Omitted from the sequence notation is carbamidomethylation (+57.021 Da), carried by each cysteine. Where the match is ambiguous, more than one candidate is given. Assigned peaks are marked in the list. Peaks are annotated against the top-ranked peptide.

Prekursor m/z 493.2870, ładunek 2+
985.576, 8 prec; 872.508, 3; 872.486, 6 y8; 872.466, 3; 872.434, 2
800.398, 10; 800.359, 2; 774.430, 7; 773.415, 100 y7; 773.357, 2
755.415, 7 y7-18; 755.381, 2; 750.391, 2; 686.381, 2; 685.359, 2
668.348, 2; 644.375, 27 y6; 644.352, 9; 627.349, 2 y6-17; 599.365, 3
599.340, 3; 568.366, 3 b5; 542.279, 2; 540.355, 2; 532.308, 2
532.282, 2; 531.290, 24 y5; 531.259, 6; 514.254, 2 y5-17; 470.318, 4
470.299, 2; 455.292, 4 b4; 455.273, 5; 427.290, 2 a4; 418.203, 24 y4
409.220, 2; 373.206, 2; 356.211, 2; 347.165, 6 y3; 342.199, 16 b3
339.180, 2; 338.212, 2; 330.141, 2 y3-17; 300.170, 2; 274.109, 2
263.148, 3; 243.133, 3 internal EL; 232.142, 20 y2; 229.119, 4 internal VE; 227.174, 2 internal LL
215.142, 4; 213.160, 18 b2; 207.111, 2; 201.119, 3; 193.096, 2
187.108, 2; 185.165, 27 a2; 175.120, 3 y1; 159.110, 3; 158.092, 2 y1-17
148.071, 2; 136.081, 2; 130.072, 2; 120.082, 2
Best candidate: LVELLADGR
ID confidence: confident
Chemical formula: C43H76N12O14; Precursor error: -1.0 ppm; Bonds covered: 8 of 8; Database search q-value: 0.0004; From protein: PKS_ER domain-containing protein (A0A0K0E664); Residues the ladder does not order: none

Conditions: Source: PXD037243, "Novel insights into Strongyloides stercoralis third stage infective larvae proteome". Source organism: Strongyloides stercoralis. Conditions of this sample: material: infective third-stage larvae (iL3); time: 3 days agar plate culture; extract: RapiGest SF in TEAB lysate, tryptic digest. Proteolytic enzyme: trypsin. The instrument in this experiment was TripleTOF 5600.